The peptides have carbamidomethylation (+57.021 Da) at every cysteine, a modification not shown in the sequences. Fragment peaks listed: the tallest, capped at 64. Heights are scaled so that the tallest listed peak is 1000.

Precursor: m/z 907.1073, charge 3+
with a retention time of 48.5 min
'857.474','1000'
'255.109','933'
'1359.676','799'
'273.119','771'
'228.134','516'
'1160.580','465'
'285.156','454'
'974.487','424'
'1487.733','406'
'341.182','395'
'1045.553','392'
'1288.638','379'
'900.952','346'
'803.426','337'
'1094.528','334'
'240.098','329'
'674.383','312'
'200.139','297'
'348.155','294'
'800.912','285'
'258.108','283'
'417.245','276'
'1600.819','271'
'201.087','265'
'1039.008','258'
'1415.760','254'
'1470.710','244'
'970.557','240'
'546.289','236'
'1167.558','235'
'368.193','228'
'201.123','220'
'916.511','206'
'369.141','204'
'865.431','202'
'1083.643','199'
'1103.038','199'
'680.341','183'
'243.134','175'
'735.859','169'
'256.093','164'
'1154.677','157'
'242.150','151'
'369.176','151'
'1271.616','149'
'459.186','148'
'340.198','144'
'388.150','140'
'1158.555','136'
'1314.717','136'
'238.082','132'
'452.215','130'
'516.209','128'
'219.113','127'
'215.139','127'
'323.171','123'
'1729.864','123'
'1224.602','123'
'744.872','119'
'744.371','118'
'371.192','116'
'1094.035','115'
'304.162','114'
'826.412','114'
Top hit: ANSLEQEFAELQAQDEIEKELER - almost certain
Chemical formula: C115H183N31O45
Theoretical neutral mass: 2718.2984 Da
Share of listed intensity explained: 71%
Bond coverage: 19 of 22
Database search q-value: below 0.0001
From protein: Phage shock protein A (pspA, B6ERA4)
Location: 190-212
Observed mass: 2718.300 Da
Residues whose order the peaks leave open: A1-S3, E22-R23
Annotation: AE internal 201.087 | SL internal 201.123 | LE-CO internal 215.139 | FA internal 219.113 | EQ-H2O internal 240.098 | LQ internal 242.150 | LE internal 243.134 | b3-H2O 255.109 | b3-NH3 256.093 | EQ internal 258.108 | b3 273.119 | y2 304.162 | EFA internal 348.155 | b4-H2O 368.193 | b4-NH3 369.176 | LEQ internal 371.192 | y3 417.245 | y4 546.289 | y5 674.383 | y11++ 680.341 | y12-NH3++ 735.859 | y12++ 744.371 | y12++ iso1 744.872 | y13++ 800.912 | y6 803.426 | y14++ 865.431 | y15++ 900.952 | y7 916.511 | y16++ 974.487 | y17++ 1039.008 | y8 1045.553 | y18-H2O++ 1094.035 | y18-NH3++ 1094.528 | y18++ 1103.038 | y19-H2O++ 1158.555 | y9 1160.580 | y19++ 1167.558 | y10-NH3 1271.616 | y10 1288.638 | y11 1359.676 | y12-NH3 1470.710 | y12 1487.733 | y13 1600.819 | y14 1729.864

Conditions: organism=Aliivibrio salmonicida LFI1238. Sample conditions: strain: LFI1238; medium: minimal medium with 1% beta-chitin as sole carbon source; time: mid-exponential phase. The proteins had been digested by trypsin. Data were collected with HCD fragmentation on Q Exactive.